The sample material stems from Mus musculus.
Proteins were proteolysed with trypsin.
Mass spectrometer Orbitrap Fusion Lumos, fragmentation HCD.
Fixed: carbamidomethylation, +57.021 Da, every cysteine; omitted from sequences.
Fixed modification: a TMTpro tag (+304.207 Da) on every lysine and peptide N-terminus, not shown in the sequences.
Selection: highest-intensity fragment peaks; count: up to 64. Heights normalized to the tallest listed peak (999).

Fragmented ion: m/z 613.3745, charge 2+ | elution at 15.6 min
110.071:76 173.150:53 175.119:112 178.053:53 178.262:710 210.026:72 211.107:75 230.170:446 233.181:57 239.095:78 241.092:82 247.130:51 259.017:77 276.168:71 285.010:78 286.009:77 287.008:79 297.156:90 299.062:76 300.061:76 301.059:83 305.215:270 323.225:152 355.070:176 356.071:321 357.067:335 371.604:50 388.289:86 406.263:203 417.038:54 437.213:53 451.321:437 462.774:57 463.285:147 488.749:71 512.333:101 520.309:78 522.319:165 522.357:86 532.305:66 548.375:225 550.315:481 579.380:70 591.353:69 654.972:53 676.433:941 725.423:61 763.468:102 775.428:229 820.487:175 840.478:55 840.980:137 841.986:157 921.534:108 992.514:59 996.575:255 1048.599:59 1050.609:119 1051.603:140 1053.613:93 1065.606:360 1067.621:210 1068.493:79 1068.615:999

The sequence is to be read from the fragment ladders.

The precursor appears at m/z 613.3745 with charge 2+; its neutral mass is 1224.734 Da.

y fragments, read from the C-terminus, starting with one water and one proton (19.018):
y1 451.321: +432.303 = K(+304.21)
y2 522.357: +71.036 = A
y3 579.380: +57.023 = G
y4 676.433: +97.053 = P
y5 763.468: +87.035 = S
y6 820.487: +57.019 = G
From the last y ion to the intact peptide (MH+): 405.25 = T with the terminal +304.21

Here is the b series, read from the N-terminus and starting from a proton (1.007):
b1 406.263: +405.256 = T with the terminal +304.21
b2 463.285: +57.022 = G
b3 550.315: +87.030 = S
b? 775.428: +225.113 = possibly P + Q
Delta mass, final b ion to full peptide (MH+ minus water): 432.30 = K(+304.21)

The spectrum is assigned to TGSPGAK, calculated mass 1224.732 Da.

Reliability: 99%
Annotation: 305.22 is intact tag, 406.26 is b1, 451.32 is y1, 463.29 is b2, 522.32 is a3, 522.36 is y2, 532.31 is b3-H2O, 550.32 is b3, 579.38 is y3, 676.43 is y4, 763.47 is y5, 775.43 is b6, 820.49 is y6